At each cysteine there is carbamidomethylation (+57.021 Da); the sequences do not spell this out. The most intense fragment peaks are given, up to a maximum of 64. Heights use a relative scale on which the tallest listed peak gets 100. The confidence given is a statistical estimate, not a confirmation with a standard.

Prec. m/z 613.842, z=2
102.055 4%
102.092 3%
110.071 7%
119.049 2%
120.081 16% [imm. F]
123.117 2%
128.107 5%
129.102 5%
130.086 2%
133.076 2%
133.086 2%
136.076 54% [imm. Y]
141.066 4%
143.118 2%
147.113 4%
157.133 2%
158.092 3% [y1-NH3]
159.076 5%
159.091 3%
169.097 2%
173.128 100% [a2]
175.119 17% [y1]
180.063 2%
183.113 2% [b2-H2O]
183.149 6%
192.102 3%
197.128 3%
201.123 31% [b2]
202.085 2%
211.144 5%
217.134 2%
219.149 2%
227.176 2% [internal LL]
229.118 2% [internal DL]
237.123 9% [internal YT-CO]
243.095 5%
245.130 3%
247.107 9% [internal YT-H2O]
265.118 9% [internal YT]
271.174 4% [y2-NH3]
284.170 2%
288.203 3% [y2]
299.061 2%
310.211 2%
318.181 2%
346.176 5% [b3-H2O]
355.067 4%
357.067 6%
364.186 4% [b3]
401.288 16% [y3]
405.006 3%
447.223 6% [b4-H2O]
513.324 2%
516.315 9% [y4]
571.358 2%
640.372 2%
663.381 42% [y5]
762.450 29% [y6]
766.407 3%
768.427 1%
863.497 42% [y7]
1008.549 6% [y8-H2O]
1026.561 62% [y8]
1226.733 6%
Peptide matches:
* SIYTVFDLLR (99%)
Modifications: none
Molecular formula: C58H91N13O16
Theoretical neutral mass: 1225.6707 Da
Intensity explained: 80%
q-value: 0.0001
Protein's organism: Danio rerio
Precursor neutral mass: 1225.669 Da
Order not shown by the fragments: S1-I2

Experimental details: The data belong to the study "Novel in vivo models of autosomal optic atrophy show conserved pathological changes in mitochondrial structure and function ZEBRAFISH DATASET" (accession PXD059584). The biological material was derived from Danio rerio. The sample: material: larval heads. Enzymatic digestion was performed using trypsin. Note that the instrument was Q Exactive. Fragment peaks have been charge-reduced to 1+ wherever their charge could be determined.